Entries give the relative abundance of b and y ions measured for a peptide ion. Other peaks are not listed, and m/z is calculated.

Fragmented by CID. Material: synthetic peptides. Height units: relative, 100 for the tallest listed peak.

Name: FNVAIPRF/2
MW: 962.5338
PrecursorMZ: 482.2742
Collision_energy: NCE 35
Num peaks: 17
166.086 11 y1
262.119 69 b2
266.666 1 y4 2+
322.187 2 y2
351.719 4 y6 2+
361.187 45 b3
399.735 15 b7 2+
408.740 9 y7 2+
419.240 82 y3
432.224 25 b4
532.324 47 y4
545.308 41 b5
603.361 100 y5
642.361 1 b6
702.430 49 y6
798.462 10 b7
816.473 3 y7

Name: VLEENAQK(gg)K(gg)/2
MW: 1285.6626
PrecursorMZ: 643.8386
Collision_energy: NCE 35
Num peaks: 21
213.160 29 b2
261.156 62 y1
342.202 14 b3
351.698 3 y4 2+
408.720 5 y5 2+
471.245 17 b4
473.241 2 y6 2+
503.294 100 y2
513.764 4 b8 2+
537.762 90 y7 2+
585.288 26 b5
594.304 38 y8 2+
631.352 39 y3
656.325 16 b6
702.389 66 y4
784.384 28 b7
816.432 71 y5
945.475 54 y6
1026.521 77 b8
1074.517 63 y7
1187.601 2 y8

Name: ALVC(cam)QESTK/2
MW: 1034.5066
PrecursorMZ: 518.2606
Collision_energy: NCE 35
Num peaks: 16
185.128 18 b2
248.160 6 y2
284.197 12 b3
335.193 12 y3
376.666 3 y6 2+
426.200 100 y7 2+
444.228 6 b4
464.235 10 y4
482.742 9 y8 2+
572.286 4 b5
592.294 16 y5
701.329 10 b6
752.324 66 y6
788.361 8 b7
851.393 59 y7
889.408 6 b8

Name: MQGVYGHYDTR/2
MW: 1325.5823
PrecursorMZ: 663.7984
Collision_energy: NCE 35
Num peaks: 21
260.106 9 b2
276.167 60 y2
317.128 8 b3
391.194 3 y3
416.196 7 b4
456.204 3 y7 2+
505.738 1 y8 2+
534.249 21 y9 2+
554.257 10 y4
576.743 5 b10 2+
579.260 3 b5
598.278 6 y10 2+
636.281 11 b6
691.316 7 y5
748.337 29 y6
773.340 8 b7
911.401 55 y7
936.403 4 b8
1010.469 5 y8
1051.430 100 b9
1067.490 31 y9

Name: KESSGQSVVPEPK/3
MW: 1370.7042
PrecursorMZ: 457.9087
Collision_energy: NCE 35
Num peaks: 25
187.108 1 y3 2+
235.634 8 y4 2+
244.166 9 y2
285.168 9 y5 2+
309.148 9 b6 2+
334.703 12 y6 2+
352.664 9 b7 2+
378.219 14 y7 2+
402.198 44 b8 2+
432.209 2 b4
442.248 40 y8 2+
451.733 57 b9 2+
470.261 100 y4
470.759 26 y9 2+
489.230 4 b5
557.791 1 y11 2+
564.780 5 b11 2+
569.329 66 y5
613.307 3 b12 2+
617.289 10 b6
668.398 9 y6
704.321 7 b7
755.430 8 y7
803.389 11 b8
902.458 2 b9

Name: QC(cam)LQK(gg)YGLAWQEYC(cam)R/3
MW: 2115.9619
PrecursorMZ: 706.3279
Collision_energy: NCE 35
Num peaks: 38
289.096 7 b2
314.131 1 y4 2+
335.150 19 y2
378.161 6 y5 2+
386.692 7 b5 2+
402.181 7 b3
468.224 5 b6 2+
471.200 39 y6 2+
496.735 3 b7 2+
498.213 57 y3
506.719 16 y7 2+
530.239 21 b4
553.277 8 b8 2+
563.261 7 y8 2+
588.795 31 b9 2+
591.772 21 y9 2+
627.255 93 y4
673.303 62 y10 2+
681.835 29 b10 2+
745.864 18 b11 2+
755.314 100 y5
772.377 8 b5
794.372 28 y11 2+
810.385 19 b12 2+
858.402 18 y12 2+
891.917 9 b13 2+
914.944 28 y13 2+
935.440 6 b6
941.393 98 y6
971.932 10 b14 2+
992.462 6 b7
994.959 6 y14 2+
1012.431 37 y7
1105.546 5 b8
1125.515 3 y8
1176.583 9 b9
1182.536 7 y9
1345.599 5 y10

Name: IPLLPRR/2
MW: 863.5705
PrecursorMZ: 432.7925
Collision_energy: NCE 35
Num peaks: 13
175.119 14 y1
211.144 10 b2
271.182 3 y4 2+
324.228 13 b3
327.724 6 y5 2+
331.220 2 y2
345.737 2 b6 2+
376.250 100 y6 2+
437.312 1 b4
541.357 10 y4
654.441 8 y5
690.466 9 b6
751.494 3 y6

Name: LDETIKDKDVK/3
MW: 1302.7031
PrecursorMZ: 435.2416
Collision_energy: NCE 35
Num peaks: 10
147.113 2 y1
229.118 6 b2
246.181 24 y2
423.258 2 y7 2+
472.258 1 b8 2+
473.782 4 y8 2+
529.772 100 b9 2+
538.303 24 y9 2+
579.306 1 b10 2+
595.817 39 y10 2+

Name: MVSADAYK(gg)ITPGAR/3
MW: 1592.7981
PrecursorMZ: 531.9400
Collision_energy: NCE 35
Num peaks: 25
200.619 2 y4 2+
231.116 12 b2
251.143 2 y5 2+
303.178 1 y3
318.148 1 b3
389.185 2 b4
400.230 43 y4
428.754 7 y7 2+
490.729 3 b8 2+
501.278 19 y5
504.212 5 b5
510.285 4 y8 2+
545.804 3 y9 2+
547.271 2 b9 2+
575.249 6 b6
597.795 8 b10 2+
603.317 3 y10 2+
614.362 13 y6
638.836 5 y11 2+
674.832 2 b12 2+
682.352 100 y12 2+
731.886 24 y13 2+
738.313 6 b7
856.500 1 y7
980.451 1 b8

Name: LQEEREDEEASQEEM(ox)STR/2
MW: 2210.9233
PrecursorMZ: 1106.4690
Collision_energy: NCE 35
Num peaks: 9
856.855 22 y14 2+
900.406 100 b7
921.376 22 y15 2+
1029.448 22 b8
1054.447 22 y9
1158.491 22 b9
1312.532 33 y11
1573.661 22 b13
1702.704 22 b14

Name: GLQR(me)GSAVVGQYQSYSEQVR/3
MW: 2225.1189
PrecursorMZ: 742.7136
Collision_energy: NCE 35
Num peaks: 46
274.187 11 y2
299.171 2 b3
309.664 2 y5 2+
342.693 1 b7 2+
392.227 4 b8 2+
402.246 19 y3
441.761 22 b9 2+
469.288 4 b4
470.272 10 b10 2+
498.741 12 y8 2+
526.310 5 b5
531.289 26 y4
534.301 27 b11 2+
580.273 25 y9 2+
613.342 8 b6
615.833 88 b12 2+
618.321 57 y5
644.302 7 y10 2+
672.813 31 y11 2+
679.862 95 b13 2+
684.379 10 b7
722.347 38 y12 2+
723.378 58 b14 2+
771.881 3 y13 2+
781.384 58 y6
783.447 39 b8
804.910 94 b15 2+
807.400 17 y14 2+
848.426 31 b16 2+
850.916 5 y15 2+
868.416 100 y7
879.426 1 y16 2+
882.516 54 b9
912.947 35 b17 2+
939.537 11 b10
964.485 1 y17 2+
976.977 39 b18 2+
996.474 61 y8
1026.511 70 b19 2+
1028.514 3 y18 2+
1067.596 21 b11
1085.056 2 y19 2+
1159.538 27 y9
1230.659 15 b12
1287.596 4 y10
1344.618 13 y11

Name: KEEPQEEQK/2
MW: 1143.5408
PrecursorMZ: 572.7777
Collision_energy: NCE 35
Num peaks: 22
258.145 33 b2
275.171 7 y2
306.653 14 b5 2+
331.161 5 y5 2+
371.174 4 b6 2+
379.688 4 y6 2+
387.187 22 b3
404.214 19 y3
435.696 10 b7 2+
444.209 6 y7 2+
484.240 8 b4
499.725 11 b8 2+
508.730 2 y8 2+
533.257 57 y4
612.299 13 b5
661.315 7 y5
741.341 34 b6
758.368 96 y6
870.384 62 b7
887.411 77 y7
998.443 35 b8
1016.453 100 y8

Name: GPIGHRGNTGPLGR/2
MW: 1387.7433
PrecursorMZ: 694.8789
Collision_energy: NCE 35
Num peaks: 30
232.140 4 y2
268.166 4 b3
325.187 6 b4
338.188 9 b7 2+
442.277 14 y4
445.733 4 b9 2+
462.246 17 b5
464.260 9 y9 2+
474.244 11 b10 2+
499.299 27 y5
522.770 20 b11 2+
532.789 21 y10 2+
561.300 27 y11 2+
579.312 30 b12 2+
600.346 31 y6
607.823 27 b13 2+
617.842 9 y12 2+
618.347 41 b6
666.368 19 y13 2+
675.369 9 b7
714.389 10 y7
771.411 100 y8
789.411 13 b8
890.459 10 b9
927.512 3 y9
947.481 23 b10
1044.533 1 b11
1064.571 1 y10
1157.617 7 b12
1214.639 33 b13